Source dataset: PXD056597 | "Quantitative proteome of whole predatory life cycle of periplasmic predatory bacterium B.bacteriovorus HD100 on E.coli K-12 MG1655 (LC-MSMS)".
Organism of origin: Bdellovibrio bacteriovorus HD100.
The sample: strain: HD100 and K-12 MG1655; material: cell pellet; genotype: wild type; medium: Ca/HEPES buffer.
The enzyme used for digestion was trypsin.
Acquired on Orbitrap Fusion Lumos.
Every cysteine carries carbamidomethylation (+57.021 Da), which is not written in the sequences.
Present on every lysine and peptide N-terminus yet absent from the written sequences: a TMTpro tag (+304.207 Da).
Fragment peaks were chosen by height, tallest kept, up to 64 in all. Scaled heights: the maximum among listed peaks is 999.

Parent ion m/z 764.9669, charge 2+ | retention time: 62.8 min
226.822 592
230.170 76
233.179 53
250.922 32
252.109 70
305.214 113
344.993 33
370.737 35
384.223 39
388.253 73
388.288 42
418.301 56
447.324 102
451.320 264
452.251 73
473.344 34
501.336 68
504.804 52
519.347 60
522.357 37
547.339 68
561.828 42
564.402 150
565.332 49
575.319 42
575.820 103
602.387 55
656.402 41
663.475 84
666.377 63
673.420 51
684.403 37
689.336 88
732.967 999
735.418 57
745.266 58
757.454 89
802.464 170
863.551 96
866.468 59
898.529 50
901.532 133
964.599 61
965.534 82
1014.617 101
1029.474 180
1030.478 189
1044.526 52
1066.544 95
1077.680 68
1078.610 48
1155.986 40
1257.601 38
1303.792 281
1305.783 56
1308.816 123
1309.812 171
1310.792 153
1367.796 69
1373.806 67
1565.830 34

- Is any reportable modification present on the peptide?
  Yes. To be listed: oxidation on M1.

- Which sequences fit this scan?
  M[+15.9949]ITAEVIK
ID confidence: firm
Other possibilities: none in contention

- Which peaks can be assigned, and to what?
  732.967 → p-CH4SO^2+
451.320 → y1
802.464 → b5-CH4SO
564.402 → y2
901.532 → b6-CH4SO
305.214 → intact tag
1014.617 → b7-CH4SO
863.551 → y5
663.475 → y3
965.534 → b6
452.251 → b1
388.253 → y4-NH3^2+
1077.680 → y7
501.336 → b2-CH4SO
666.377 → b3
964.599 → y6
866.468 → b5
602.387 → b3-CH4SO
673.420 → b4-CH4SO
565.332 → b2
1078.610 → b7